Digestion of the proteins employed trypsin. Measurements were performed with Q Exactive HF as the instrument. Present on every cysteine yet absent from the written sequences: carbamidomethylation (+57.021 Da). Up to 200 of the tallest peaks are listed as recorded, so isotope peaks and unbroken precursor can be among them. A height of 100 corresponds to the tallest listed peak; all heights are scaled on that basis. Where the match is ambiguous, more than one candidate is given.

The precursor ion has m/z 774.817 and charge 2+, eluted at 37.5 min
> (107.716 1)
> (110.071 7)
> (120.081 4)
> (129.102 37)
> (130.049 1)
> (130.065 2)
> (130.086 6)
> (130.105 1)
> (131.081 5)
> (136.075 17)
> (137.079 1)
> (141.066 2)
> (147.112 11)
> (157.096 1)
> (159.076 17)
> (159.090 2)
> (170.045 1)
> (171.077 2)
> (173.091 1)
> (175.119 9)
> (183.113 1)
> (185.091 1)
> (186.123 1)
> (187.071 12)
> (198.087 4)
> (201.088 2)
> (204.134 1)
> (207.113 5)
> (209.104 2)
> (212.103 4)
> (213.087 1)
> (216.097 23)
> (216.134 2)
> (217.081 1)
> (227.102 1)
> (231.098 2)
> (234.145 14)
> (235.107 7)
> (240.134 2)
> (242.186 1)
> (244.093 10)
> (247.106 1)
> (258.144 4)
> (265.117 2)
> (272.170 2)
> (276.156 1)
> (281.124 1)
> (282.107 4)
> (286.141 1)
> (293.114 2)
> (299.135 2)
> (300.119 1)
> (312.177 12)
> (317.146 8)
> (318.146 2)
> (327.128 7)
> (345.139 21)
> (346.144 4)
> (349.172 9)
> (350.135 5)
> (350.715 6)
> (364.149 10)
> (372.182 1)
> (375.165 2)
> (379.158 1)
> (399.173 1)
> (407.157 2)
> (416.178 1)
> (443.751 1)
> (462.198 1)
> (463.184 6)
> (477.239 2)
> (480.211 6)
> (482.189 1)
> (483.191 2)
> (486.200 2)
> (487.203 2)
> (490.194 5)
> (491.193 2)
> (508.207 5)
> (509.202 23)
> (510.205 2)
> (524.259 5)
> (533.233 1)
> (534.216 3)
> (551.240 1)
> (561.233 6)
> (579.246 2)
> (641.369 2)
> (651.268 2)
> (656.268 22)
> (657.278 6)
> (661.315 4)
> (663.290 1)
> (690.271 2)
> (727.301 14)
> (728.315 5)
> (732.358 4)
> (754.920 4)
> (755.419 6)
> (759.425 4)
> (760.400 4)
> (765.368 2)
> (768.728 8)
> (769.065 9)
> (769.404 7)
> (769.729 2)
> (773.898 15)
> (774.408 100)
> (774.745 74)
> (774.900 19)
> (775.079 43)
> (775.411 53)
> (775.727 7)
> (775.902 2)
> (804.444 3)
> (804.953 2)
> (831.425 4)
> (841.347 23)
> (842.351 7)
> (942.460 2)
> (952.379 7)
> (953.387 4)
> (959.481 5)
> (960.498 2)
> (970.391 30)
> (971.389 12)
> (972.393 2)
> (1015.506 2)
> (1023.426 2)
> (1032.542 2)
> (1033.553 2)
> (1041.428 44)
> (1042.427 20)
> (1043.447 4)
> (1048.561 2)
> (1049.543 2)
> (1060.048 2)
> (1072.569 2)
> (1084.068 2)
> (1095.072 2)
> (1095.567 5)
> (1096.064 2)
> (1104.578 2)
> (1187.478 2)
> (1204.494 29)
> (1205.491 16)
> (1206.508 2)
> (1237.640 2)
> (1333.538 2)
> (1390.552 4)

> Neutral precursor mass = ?
With 1.00728 as the proton mass, (m/z − 1.00728) × 2 = 1547.619 Da.

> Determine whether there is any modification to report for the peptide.
No modification to report.

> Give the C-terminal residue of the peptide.
It is lysine (K).

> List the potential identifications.
TGGEYAENAFCDSK
Confidence in the match: 0.99

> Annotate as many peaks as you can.
- y1+, 147.11
- y2+, 234.15
- y3+, 349.17
- y4+, 509.20
- y5+, 656.27
- y6+, 727.30
- y7+, 841.35
- y8+, 970.39
- y9+, 1041.43
- y10+, 1204.49
- y11+, 1333.54
- y12+, 1390.55
- b2+, 159.08
- b3+, 216.10
- b4+, 345.14
- b5+, 508.21
- b6+, 579.25
- y1-H2O+, 129.10
- y1-NH3+, 130.09
- y2-H2O+, 216.13
- y4-H2O+, 491.19
- y8-H2O+, 952.38
- y9-H2O+, 1023.43
- y10-NH3+, 1187.48
- b2-H2O+, 141.07
- b3-H2O+, 198.09
- b4-H2O+, 327.13
- b5-H2O+, 490.19
- b6-H2O+, 561.23
- b7-H2O+, 690.27
- a2+, 131.08
- a4+, 317.15
- a5+, 480.21
- int. AE-CO, 173.09
- int. GE, 187.07
- int. AE, 201.09
- int. YA-CO, 207.11
- int. YA, 235.11
- int. EN, 244.09
- int. EY-CO, 265.12
- int. EY, 293.11
- int. GEY, 350.14
- int. EYA, 364.15
- int. GGEY, 407.16
- int. ENAF, 462.20
- imm F, 120.08
- imm Y, 136.08
- imm Y isotope, 137.08
- a4+ isotope, 318.15
- b4+ isotope, 346.14
- y4+ isotope, 510.21
- y7+ isotope, 842.35
- y8-H2O+ isotope, 953.39
- y8+ isotope, 971.39
- y8+ 2nd isotope, 972.39
- y9+ isotope, 1042.43
- y10+ isotope, 1205.49

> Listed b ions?
b2, b3, b4, b5 and b6.

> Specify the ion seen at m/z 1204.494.
At m/z 1204.494 the ion is y10+, which denotes the last 10 residues (YAENAFCDSK), charge 1+.

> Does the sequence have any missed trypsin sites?
Zero missed sites.